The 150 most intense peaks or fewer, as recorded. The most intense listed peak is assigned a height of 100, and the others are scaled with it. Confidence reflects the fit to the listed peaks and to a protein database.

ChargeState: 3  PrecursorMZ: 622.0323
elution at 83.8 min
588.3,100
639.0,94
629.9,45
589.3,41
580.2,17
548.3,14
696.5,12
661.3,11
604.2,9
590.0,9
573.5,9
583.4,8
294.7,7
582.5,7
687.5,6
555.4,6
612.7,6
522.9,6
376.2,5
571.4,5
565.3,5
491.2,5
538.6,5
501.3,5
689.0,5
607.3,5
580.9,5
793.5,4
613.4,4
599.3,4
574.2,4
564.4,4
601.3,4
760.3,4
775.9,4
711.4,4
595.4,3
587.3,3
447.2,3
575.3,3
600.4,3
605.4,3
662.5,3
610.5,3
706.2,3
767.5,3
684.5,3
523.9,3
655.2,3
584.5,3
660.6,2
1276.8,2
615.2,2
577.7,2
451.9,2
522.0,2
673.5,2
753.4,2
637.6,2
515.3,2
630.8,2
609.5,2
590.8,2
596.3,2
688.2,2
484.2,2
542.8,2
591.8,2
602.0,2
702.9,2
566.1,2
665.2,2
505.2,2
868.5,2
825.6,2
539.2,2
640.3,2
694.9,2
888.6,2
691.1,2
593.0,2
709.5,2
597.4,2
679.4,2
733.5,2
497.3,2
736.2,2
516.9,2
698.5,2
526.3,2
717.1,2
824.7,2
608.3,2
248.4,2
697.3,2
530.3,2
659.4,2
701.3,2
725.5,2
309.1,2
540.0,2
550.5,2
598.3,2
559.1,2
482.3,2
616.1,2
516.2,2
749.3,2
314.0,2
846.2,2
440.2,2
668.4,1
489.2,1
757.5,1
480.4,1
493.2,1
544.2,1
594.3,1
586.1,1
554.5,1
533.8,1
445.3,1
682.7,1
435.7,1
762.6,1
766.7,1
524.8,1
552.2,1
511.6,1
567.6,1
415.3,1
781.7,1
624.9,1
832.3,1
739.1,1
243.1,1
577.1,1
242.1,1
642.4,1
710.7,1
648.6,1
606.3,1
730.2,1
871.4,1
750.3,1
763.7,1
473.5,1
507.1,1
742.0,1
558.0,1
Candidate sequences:
  TVITEEFK(tmt)VPDK(tmt) - 0.99
Modified residues: a TMT 6/10/11-plex tag on K8 and a TMT 6/10/11-plex tag on K12; Elemental formula: C80[13C]8H144N16[15N]2O25; Theoretical neutral mass: 1863.0759 Da; Error: -0.5 ppm; Protein: Far upstream element-binding protein 3 (FUBP3, Q96I24); Neutral mass: 1863.075 Da
Peak annotations: 376.2 y(1), 491.2 y(2), 580.2 b(8)-18^2, 588.3 y(3), 629.9 b(9)-18^2, 639.0 b(9)^2, 661.3 y(7)^2, 673.5 b(6), 775.9 y(9)^2, 1276.8 b(9)

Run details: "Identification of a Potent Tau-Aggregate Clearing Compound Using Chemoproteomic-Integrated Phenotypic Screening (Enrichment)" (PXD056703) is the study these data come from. The sample comes from Homo sapiens. Recorded for this sample: strain: SH-SY5Y; material: cell lysate; extract: streptavidin enrichment of probe-labelled proteins. Peptides were produced with trypsin as the protease. Instrument: Orbitrap Fusion Lumos; fragmentation: CID. Fragments were measured at unit resolution, so match them within 0.5 m/z.